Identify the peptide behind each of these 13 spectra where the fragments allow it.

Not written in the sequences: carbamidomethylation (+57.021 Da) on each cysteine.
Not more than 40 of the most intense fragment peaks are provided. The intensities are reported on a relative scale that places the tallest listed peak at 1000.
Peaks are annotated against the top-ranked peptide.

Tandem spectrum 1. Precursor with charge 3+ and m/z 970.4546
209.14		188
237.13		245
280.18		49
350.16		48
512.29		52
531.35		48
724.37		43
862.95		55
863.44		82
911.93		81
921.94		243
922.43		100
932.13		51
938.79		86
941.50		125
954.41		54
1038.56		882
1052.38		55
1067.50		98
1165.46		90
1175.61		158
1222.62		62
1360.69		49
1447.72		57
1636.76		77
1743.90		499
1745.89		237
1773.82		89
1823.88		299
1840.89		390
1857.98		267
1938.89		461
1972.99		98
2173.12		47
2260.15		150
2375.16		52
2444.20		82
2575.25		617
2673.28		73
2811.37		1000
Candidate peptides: no reliable match

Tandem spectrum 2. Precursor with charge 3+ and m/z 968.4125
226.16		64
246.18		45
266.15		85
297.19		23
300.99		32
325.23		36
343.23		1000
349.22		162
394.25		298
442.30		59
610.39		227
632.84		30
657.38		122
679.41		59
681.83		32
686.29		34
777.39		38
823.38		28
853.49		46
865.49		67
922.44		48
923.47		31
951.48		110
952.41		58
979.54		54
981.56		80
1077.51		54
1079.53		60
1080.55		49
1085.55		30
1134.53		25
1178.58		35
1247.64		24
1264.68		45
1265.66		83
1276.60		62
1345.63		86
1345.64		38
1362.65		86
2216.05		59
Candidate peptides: no confident match

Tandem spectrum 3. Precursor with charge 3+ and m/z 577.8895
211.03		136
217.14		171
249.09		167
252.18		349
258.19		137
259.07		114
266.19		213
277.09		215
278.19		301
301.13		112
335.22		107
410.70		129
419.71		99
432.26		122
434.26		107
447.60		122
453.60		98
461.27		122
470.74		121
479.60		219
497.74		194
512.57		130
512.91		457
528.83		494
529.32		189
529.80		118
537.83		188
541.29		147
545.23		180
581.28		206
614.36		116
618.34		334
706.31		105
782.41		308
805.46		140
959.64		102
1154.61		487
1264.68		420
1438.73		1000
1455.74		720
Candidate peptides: not identified

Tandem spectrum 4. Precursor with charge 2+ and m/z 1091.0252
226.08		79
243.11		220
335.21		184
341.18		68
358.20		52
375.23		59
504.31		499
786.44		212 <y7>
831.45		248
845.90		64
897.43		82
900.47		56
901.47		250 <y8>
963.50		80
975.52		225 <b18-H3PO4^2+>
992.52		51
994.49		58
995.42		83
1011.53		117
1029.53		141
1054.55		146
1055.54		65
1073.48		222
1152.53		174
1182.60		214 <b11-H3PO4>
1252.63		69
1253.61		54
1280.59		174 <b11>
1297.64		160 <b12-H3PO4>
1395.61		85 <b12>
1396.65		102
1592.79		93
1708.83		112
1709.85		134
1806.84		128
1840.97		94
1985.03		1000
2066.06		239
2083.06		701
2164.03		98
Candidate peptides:
* NLKLEGTEDLS(ph)DVLVRQGD 40%
* NLKLEGT(ph)EDLSDVLVRQGD 20%
The doubt is over which residue is modified.

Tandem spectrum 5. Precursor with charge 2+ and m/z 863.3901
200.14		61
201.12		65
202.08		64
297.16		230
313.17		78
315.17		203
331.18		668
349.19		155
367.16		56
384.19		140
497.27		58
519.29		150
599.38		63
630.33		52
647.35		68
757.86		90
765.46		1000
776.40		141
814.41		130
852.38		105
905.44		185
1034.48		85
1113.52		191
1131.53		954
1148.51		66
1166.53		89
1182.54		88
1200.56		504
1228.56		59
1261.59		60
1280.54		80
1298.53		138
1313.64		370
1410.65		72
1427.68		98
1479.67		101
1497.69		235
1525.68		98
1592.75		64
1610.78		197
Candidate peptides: no peptide assigned

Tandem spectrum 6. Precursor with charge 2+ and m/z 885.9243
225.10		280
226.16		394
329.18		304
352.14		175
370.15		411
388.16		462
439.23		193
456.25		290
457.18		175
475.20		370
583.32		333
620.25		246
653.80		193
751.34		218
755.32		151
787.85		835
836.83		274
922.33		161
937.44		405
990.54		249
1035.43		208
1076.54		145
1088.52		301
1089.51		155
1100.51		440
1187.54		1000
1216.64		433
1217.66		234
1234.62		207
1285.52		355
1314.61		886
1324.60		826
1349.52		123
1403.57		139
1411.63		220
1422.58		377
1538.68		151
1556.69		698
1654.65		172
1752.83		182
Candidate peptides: none found

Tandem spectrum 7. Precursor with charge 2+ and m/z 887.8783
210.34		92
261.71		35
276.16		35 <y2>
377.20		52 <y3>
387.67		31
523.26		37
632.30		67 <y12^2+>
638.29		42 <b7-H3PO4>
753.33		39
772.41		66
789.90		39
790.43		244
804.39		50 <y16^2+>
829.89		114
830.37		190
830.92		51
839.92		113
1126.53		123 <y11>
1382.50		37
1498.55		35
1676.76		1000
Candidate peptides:
* S(ph)LGSSHSNSSSSSLTEK 65%
* SLGS(ph)SHSNSSSSSLTEK 15%
* SLGSS(ph)HSNSSSSSLTEK 10%
The doubt is over which residue is modified.

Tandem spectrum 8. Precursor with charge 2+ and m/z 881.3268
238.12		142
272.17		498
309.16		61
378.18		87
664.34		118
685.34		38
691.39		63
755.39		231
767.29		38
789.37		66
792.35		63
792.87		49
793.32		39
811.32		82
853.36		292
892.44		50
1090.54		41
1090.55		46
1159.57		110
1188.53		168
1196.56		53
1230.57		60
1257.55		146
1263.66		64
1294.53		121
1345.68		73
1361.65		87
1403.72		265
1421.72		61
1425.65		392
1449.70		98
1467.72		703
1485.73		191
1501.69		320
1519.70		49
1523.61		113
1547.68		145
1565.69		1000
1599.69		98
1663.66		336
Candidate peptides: unknown

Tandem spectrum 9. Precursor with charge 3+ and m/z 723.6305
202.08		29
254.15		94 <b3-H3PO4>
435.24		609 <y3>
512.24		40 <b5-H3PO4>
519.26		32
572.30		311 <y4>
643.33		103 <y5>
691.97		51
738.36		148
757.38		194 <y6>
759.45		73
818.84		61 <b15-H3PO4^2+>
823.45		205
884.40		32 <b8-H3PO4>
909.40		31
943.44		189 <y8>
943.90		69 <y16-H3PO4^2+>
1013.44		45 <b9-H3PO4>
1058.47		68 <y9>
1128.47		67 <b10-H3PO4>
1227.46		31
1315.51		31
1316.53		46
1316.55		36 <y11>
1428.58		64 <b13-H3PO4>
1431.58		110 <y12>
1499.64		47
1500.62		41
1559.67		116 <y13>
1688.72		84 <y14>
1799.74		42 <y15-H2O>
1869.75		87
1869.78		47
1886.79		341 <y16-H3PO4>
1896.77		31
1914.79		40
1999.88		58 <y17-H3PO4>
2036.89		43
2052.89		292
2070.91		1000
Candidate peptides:
* ALS(ph)EEKDEEDGENAHPYR 99%
Precursor error: +0.1 ppm

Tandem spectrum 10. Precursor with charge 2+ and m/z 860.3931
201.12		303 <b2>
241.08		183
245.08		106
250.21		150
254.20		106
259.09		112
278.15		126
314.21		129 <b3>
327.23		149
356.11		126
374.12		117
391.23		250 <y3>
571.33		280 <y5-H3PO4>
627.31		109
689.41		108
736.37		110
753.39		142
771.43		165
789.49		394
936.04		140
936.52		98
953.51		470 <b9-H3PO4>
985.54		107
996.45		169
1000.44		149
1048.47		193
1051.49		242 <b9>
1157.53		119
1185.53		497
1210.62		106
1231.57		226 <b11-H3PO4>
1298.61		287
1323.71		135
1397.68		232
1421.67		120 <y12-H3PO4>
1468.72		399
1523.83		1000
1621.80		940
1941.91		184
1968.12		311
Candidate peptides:
* SILES(ph)SPRTPT(ph)PFK 25%
* SILESSPRT(ph)PT(ph)PFK 15%
* SILESS(ph)PRTPT(ph)PFK 15%
The doubt is over which residue is modified.

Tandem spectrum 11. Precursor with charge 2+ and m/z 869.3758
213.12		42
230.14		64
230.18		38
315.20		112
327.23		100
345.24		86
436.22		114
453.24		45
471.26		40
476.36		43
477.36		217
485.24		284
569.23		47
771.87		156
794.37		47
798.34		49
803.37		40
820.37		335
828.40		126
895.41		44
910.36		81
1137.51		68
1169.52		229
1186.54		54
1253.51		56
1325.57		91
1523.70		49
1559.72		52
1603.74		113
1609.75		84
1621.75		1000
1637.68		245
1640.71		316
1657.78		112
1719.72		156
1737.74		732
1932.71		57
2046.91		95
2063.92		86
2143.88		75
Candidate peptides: unknown

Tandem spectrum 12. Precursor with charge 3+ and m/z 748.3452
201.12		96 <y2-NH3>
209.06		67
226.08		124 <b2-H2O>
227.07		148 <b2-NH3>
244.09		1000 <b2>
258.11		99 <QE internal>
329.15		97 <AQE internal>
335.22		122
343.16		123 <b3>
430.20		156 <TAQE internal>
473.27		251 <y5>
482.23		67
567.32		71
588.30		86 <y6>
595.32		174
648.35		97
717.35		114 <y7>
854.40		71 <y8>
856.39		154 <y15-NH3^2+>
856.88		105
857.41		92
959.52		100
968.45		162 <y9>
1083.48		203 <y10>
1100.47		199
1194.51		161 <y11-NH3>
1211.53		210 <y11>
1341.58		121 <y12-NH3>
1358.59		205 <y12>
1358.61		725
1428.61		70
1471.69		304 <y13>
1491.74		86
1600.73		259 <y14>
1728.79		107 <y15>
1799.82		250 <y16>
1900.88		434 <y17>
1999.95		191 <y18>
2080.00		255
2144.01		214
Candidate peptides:
* DQVTAQEIFQDNHEDGPTAK 99%
Precursor error: -0.0 ppm

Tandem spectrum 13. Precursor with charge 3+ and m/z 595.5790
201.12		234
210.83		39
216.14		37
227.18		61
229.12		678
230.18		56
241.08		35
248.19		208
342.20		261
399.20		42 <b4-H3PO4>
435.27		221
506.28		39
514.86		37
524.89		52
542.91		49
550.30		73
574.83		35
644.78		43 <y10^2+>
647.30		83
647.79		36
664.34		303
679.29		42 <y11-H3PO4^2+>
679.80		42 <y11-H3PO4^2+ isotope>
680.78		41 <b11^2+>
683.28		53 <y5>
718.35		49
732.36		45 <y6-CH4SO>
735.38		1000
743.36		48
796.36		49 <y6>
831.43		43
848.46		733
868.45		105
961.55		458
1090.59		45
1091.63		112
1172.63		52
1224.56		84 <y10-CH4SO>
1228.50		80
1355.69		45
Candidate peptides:
* NSKS(ph)PEEHLEEM(ox)MK 55%
* NSKS(ph)PEEHLEEMM(ox)K 35%
The doubt is over which residue is modified.

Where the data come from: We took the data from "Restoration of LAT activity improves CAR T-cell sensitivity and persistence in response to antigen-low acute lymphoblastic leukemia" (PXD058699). Sample species: Homo sapiens. Cleavage enzyme: trypsin. Recorded on Q Exactive HF-X. The peak lists were processed by MaxQuant, which moves fragments of known charge to their 1+ m/z.